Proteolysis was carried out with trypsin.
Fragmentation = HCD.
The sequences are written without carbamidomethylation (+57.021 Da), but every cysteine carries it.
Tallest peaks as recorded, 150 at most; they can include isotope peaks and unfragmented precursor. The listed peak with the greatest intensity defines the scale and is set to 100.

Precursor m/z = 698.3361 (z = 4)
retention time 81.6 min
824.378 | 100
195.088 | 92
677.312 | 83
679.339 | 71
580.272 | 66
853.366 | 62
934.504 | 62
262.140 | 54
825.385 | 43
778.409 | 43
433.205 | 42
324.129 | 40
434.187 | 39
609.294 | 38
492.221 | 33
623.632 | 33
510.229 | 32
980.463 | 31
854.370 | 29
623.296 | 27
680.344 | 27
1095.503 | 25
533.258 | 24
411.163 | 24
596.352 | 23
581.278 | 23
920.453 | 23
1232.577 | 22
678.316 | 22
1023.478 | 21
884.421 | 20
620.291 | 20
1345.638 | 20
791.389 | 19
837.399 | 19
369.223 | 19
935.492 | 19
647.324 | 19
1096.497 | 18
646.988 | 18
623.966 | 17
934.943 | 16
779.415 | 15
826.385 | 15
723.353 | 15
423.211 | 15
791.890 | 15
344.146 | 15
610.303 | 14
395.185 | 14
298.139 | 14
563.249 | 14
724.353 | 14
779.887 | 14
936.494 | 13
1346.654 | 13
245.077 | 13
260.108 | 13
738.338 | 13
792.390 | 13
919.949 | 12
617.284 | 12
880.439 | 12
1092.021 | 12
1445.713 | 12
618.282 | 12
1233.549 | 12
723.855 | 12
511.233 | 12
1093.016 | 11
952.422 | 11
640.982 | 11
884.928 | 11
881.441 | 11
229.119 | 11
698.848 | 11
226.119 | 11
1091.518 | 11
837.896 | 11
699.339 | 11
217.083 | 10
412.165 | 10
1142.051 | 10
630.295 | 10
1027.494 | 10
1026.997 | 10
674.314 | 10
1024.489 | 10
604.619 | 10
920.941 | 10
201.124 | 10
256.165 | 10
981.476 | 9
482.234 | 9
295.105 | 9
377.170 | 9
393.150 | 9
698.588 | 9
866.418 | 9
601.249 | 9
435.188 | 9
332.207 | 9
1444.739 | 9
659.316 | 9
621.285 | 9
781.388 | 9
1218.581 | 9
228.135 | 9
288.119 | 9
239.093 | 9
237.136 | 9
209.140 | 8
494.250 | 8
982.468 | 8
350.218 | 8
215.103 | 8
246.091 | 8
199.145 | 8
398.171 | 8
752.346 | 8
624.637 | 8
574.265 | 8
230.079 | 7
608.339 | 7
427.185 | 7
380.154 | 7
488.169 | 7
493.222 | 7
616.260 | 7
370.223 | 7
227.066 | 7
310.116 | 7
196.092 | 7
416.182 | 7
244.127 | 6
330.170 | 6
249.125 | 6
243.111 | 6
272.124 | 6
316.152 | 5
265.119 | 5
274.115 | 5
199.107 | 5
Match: GHESVVEDVAWHVLHDGVFGSVGDDK
Match probability: 0.99
Chemical formula: C123H180N34O41; Monoisotopic mass: 2789.3045 Da; Explained intensity: 60%; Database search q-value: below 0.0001; Measured neutral mass: 2789.315 Da; Order not shown by the fragments: G1-H2, D25-K26
Fragment ions:
mz,ion
195.088,b2
196.092,b2 isotope
199.145,internal-VV
201.124,internal-VE-CO
209.140,internal-HV-CO
215.103,internal-DV
217.083,internal-ES
227.066,internal-ED-H2O
229.119,internal-VE
237.136,internal-HV
244.127,y2-H2O
245.077,internal-ED
262.140,y2
272.124,internal-DGV
298.139,internal-ESV-H2O
310.116,internal-HDG
316.152,internal-ESV
324.129,b3
344.146,internal-VED
350.218,internal-HVL
377.170,y3
393.150,b4-H2O
395.185,internal-AWH
411.163,b4
412.165,b4 isotope
416.182,y4-H2O
423.211,internal-WHV
427.185,b8++
434.187,y4
435.188,y4 isotope
482.234,y14+++
492.221,b5-H2O
493.222,b5-H2O isotope
494.250,internal-VAWH
510.229,b5
511.233,b5 isotope
533.258,y5
609.294,b6
610.303,b6 isotope
620.291,y6
623.296,b17+++
623.632,b17+++ isotope
623.966,b17+++ 2nd isotope
677.312,y7
678.316,y7 isotope
723.353,b13++
723.855,b13++ isotope
724.353,b13++ 2nd isotope
738.338,b7
779.887,b14++
791.389,y15++
791.890,y15++ isotope
792.390,y15++ 2nd isotope
824.378,y8
825.385,y8 isotope
826.385,y8 2nd isotope
853.366,b8
854.370,b8 isotope
884.421,y16++
884.928,y16++ isotope
919.949,y17++
920.453,y17++ isotope
952.422,b9
980.463,y10
1023.478,b10
1024.489,b10 isotope
1026.997,y19++
1027.494,y19++ isotope
1091.518,y20++
1092.021,y20++ isotope
1095.503,y11
1096.497,y11 isotope
1232.577,y12
1345.638,y13
Probably mixed in: GMAMNLDVDNVGVVVFGNDK (3+), giving b3 260.108, y4 433.205, y5 580.272, y6 679.339, y7 778.409, y9 934.504